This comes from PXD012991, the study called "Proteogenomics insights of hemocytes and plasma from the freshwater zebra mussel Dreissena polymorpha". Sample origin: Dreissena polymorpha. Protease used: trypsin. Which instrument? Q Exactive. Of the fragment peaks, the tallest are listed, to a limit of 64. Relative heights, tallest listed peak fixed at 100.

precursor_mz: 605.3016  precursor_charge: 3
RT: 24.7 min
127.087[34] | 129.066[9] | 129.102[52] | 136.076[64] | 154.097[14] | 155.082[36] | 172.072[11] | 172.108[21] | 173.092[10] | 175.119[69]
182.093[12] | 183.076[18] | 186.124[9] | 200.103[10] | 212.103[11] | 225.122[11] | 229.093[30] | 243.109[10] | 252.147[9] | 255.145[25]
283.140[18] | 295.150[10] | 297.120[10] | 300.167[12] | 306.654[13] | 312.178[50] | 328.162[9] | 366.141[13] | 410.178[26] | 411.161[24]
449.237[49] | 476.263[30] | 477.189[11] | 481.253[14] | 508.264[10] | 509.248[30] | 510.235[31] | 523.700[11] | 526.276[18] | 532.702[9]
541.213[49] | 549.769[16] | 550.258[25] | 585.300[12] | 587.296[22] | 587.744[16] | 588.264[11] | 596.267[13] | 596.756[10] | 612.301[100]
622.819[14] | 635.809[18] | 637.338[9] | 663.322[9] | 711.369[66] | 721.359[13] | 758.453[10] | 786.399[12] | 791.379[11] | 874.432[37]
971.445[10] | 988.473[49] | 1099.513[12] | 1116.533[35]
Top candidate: QAGGNVK(carb)QNYVYHHR
Conf.: 0.90
Not ruled out: none
Modifications: carbamylation on K7; Theoretical neutral mass: 1812.8768 Da; Precursor error: +3.4 ppm; Cleavages seen: 9 of 14; Neutral mass: 1812.883 Da; Residues whose order the peaks leave open: Q1-A2, G3-K7
Peak identities:
y1 +R	175.119
y2 +H	312.178
y3 +H	449.237
y3²⁺	225.122
y4 +Y	612.301
y4²⁺	306.654
y5 +V	711.369
y6 +Y	874.432
y7 +N	988.473
y8 +Q	1116.533
b2 +QA	200.103
y2-NH3	295.150
y7-NH3	971.445
y8-NH3	1099.513
y8-NH3²⁺	550.258
y9-NH3²⁺	635.809
b2-H2O	182.093
b2-NH3	183.076
b4-NH3	297.120
b5-H2O	410.178
b5-NH3	411.161
b6-H2O	509.248
b6-NH3	510.235
a2	172.108
int. AG	129.066
int. GN	172.072
int. GGN	229.093
int. QN	243.109
int. K(carb)Q	300.167
int. GGNV	328.162
Y immonium	136.076